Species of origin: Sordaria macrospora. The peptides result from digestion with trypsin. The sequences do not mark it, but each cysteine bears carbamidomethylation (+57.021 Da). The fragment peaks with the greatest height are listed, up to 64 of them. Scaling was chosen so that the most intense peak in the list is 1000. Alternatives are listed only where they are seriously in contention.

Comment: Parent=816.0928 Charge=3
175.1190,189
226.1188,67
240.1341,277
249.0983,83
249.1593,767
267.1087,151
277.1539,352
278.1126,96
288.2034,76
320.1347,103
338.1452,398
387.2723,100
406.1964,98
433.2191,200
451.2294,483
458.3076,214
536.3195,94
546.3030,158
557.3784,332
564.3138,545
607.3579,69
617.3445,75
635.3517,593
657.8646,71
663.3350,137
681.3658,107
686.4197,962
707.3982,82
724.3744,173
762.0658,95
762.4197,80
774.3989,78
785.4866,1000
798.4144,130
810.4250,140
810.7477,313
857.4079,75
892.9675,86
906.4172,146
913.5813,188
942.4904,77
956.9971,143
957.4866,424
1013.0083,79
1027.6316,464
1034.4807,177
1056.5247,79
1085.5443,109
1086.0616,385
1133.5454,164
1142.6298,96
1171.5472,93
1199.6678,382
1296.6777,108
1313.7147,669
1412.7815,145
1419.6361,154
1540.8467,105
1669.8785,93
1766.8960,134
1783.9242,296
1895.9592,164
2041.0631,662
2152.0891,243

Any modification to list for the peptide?
Modifications to report: none.

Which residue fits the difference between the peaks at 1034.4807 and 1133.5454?
The residue mass of valine (V) is 99.0684, which matches the gap of 99.0647.

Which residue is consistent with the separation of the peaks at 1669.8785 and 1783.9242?
The gap is 114.0457, which matches asparagine (N), residue mass 114.0429.

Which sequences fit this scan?
YLEKENEQVNGDNKVEVAVLR
Confidence: 99%

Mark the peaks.
y1: 175.1190
a2: 249.1593
b2: 277.1539
y2: 288.2034
y3: 387.2723
b3: 406.1964
y4: 458.3076
y5: 557.3784
b5: 663.3350
y6: 686.4197
y14-17^2: 762.4197
y7: 785.4866
b7: 906.4172
y8: 913.5813
y17^2: 956.9971
y9: 1027.6316
b8: 1034.4807
y19^2: 1085.5443
b9: 1133.5454
y11: 1199.6678
y12-17: 1296.6777
y12: 1313.7147
y13: 1412.7815
b12: 1419.6361
y14: 1540.8467
y15: 1669.8785
y16-17: 1766.8960
y16: 1783.9242
y17-17: 1895.9592
y18: 2041.0631
y19-18: 2152.0891

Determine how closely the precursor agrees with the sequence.
From the calculated m/z, 816.0906, an error of +2.7 ppm follows.